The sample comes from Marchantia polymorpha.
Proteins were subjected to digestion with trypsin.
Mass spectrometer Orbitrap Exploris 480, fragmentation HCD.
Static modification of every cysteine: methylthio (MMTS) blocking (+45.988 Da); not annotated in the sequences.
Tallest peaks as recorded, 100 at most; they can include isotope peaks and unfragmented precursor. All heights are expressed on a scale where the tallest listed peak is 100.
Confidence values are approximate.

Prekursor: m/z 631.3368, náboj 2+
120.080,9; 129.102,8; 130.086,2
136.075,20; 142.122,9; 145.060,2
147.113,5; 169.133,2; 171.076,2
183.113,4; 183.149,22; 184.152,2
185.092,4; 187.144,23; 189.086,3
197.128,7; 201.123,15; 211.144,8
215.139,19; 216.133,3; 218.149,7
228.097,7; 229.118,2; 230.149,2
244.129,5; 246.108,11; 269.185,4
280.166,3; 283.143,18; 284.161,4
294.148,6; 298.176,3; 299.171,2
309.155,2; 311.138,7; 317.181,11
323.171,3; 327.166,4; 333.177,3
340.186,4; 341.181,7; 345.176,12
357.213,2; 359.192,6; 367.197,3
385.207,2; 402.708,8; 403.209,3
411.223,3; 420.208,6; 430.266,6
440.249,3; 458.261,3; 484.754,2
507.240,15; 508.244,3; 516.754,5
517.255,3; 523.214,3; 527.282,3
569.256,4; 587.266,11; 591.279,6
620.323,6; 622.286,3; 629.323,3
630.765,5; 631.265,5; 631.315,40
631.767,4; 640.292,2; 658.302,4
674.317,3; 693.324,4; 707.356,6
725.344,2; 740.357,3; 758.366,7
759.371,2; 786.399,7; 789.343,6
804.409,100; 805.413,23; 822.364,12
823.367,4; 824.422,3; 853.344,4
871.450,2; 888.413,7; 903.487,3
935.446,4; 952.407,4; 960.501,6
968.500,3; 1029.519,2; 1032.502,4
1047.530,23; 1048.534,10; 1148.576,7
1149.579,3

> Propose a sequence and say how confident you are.
1. ITSGVPSISSDAK: confident, 99%

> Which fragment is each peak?
mz,ion
129.10,y1-18
130.09,y1-17
145.06,internal SG
147.11,y1
171.08,internal TS-18
185.09,internal PS
187.14,a2
189.09,internal TS
197.13,b2-18
201.12,y2-17
215.14,b2
218.15,y2
228.10,internal TSG-18
244.13,internal SGV
246.11,internal TSG
280.17,internal PSI-18
284.16,b3-18
298.18,internal PSI
333.18,y3
341.18,b4-18
345.18,y7-18^2
359.19,b4
385.21,internal PSIS
402.71,y8^2
403.21,y8^2 13C
420.21,y4
430.27,a5
440.25,b5-18
458.26,b5
507.24,y5
508.24,y5 13C
587.27,internal PSISSD
620.32,y6
707.36,y7
786.40,y8-18
804.41,y8
805.41,y8 13C
960.50,y10
1029.52,y11-18
1047.53,y11
1048.53,y11 13C
1148.58,y12
1149.58,y12 13C

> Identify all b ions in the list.
b2, b4 and b5.

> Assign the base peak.
Peak m/z 804.409 -> y8: the last 8 residues (PSISSDAK), charge 1+.